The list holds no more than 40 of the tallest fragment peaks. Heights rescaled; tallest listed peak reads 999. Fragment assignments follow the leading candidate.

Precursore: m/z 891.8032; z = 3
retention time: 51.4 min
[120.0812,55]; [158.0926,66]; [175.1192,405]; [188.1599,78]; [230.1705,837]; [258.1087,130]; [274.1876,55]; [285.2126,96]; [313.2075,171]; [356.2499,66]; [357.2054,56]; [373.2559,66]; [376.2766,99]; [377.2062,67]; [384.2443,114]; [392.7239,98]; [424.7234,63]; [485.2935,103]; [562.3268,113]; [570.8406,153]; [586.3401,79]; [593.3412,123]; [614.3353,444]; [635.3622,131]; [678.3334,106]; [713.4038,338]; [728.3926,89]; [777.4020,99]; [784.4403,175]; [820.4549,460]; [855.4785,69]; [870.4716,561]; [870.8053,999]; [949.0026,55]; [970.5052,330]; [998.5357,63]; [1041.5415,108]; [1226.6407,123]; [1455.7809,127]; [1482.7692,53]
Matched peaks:
175.1192  y1 +R
274.1876  y2 +V
373.2559  y3 +V
593.3412  y5 +GY
570.8406  y7++ +W[+3.9949]K[+229.1629]
635.3622  y8++ +E
1455.7809  y10 +GE
728.3926  y10++
820.4549  y12++ +AL
949.0026  y15++ +AAD
998.5357  y16++ +V
377.2062  b1 +[+229.1629]-M[+15.9949]
678.3334  b4 +ATE
777.4020  b5 +V
158.0926  y1-NH3
562.3268  y7-NH3++
384.2443  b2-CH4SO
485.2935  b3-CH4SO
614.3353  b4-CH4SO
713.4038  b5-CH4SO
784.4403  b6-CH4SO
855.4785  b7-CH4SO
970.5052  b8-CH4SO
1041.5415  b9-CH4SO
870.4716  prec-CH4SO+++
258.1087  internal-AAD
230.1705  tag ion
870.8053  prec-CH4SO+++ isotope
Assignment: [+229.1629]-M[+15.9949]ATEVAADALGEEW[+3.9949]K[+229.1629]GYVVR
Assignment confidence: very likely, 90%
Elemental formula: C112[13C]8H191N27[15N]2O37S
Calculated monoisotopic mass: 2672.3885 Da
Precursor error: -0.3 ppm
Source protein: Small ribosomal subunit protein eS6 (Rps6, P62754)
Measured neutral mass: 2672.388 Da
Stretches of unproven order: A2-E4, A6-D8, A9-L10, G11-E12, W14-K15, G16-Y17

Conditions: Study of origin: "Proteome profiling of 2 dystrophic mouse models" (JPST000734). Sample source (organism): Mus musculus. The sample: strain: C57BL/6 background; material: tibialis anterior muscle; health: mixed: healthy and Duchenne muscular dystrophy models; time: 16 weeks of age; multiplexed genotypes: wild type, mdx, mdx52 (3 mice each); fraction: IEF fraction 44. Proteins were subjected to digestion with trypsin. The instrument in this experiment was Q Exactive; ions were fragmented by HCD.